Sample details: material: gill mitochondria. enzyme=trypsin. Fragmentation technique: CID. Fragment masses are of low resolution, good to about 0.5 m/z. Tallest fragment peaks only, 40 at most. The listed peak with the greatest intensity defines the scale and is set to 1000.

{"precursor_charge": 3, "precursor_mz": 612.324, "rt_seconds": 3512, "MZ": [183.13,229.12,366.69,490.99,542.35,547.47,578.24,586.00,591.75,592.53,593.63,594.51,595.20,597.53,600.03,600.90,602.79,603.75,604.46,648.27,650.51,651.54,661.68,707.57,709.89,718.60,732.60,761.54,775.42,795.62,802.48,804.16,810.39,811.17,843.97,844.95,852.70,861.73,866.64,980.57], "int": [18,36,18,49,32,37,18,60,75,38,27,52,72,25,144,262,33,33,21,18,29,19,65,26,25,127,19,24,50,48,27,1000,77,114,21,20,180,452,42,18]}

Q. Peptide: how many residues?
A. The peptide is 16 residues long.

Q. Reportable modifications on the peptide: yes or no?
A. None to report.

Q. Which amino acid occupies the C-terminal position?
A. Lysine, i.e. K.

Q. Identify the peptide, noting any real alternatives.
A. LDGNNDLITFSQKLEK (near certain)

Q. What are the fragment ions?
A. b2 229.12, y8(2+) 490.99, y9(2+) 547.47, y11(2+) 661.68, y12(2+) 718.60, y13(2+) 775.42, y14(2+) 804.16, y15-H2O(2+) 852.70, y15(2+) 861.73, y8 980.57